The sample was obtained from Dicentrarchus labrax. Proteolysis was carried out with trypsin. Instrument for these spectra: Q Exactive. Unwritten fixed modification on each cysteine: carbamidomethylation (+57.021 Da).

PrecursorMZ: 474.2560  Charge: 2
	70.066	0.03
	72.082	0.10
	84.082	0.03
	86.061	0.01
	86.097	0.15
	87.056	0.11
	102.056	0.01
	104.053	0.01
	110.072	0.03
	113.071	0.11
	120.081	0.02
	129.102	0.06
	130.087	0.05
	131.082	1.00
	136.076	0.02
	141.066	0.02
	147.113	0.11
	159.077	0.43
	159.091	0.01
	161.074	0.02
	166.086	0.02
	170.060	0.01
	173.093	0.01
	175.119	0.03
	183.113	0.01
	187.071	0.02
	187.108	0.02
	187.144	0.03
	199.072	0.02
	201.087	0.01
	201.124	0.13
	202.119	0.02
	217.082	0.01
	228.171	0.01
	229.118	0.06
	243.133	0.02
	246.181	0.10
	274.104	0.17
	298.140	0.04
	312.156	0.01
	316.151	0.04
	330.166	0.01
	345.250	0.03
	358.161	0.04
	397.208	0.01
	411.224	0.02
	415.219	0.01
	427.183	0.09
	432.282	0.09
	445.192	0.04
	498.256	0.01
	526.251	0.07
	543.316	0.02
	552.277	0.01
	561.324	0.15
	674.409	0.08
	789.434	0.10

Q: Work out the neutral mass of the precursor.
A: 946.497 Da, which is the difference m/z − 1.00728 multiplied by 2.

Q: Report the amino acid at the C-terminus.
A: The residue is lysine (K).

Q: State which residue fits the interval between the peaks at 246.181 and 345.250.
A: The difference is 99.069, which corresponds to valine (V), residue mass 99.068.

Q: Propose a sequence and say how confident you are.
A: SADIESVVK (very high)

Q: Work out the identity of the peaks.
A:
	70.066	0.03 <?>
	72.082	0.10 <imm V>
	84.082	0.03 <imm K-17>
	86.061	0.01 <?>
	86.097	0.15 <imm L/I>
	87.056	0.11 <?>
	102.056	0.01 <imm E>
	104.053	0.01 <?>
	110.072	0.03 <?>
	113.071	0.11 <?>
	120.081	0.02 <?>
	129.102	0.06 <y1-18>
	130.087	0.05 <y1-17>
	131.082	1.00 <a2>
	136.076	0.02 <?>
	141.066	0.02 <b2-18>
	147.113	0.11 <y1>
	159.077	0.43 <b2>
	159.091	0.01 <?>
	161.074	0.02 <?>
	166.086	0.02 <?>
	170.060	0.01 <?>
	173.093	0.01 <?>
	175.119	0.03 <?>
	183.113	0.01 <?>
	187.071	0.02 <AD internal>
	187.108	0.02 <SV internal>
	187.144	0.03 <?>
	199.072	0.02 <ES-18 internal>
	201.087	0.01 <?>
	201.124	0.13 <DI-28 internal>
	202.119	0.02 <?>
	217.082	0.01 <ES internal>
	228.171	0.01 <y2-18>
	229.118	0.06 <DI internal>
	243.133	0.02 <IE internal>
	246.181	0.10 <y2>
	274.104	0.17 <b3>
	298.140	0.04 <ESV-18 internal>
	312.156	0.01 <IES-18 internal>
	316.151	0.04 <ESV internal>
	330.166	0.01 <IES internal>
	345.250	0.03 <y3>
	358.161	0.04 <DIE internal>
	397.208	0.01 <?>
	411.224	0.02 <?>
	415.219	0.01 <ESVV internal>
	427.183	0.09 <?>
	432.282	0.09 <y4>
	445.192	0.04 <DIES internal>
	498.256	0.01 <?>
	526.251	0.07 <?>
	543.316	0.02 <y5-18>
	552.277	0.01 <?>
	561.324	0.15 <y5>
	674.409	0.08 <y6>
	789.434	0.10 <y7>

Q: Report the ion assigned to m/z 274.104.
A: m/z 274.104 represents b3, namely the first 3 residues (SAD), charge 1+.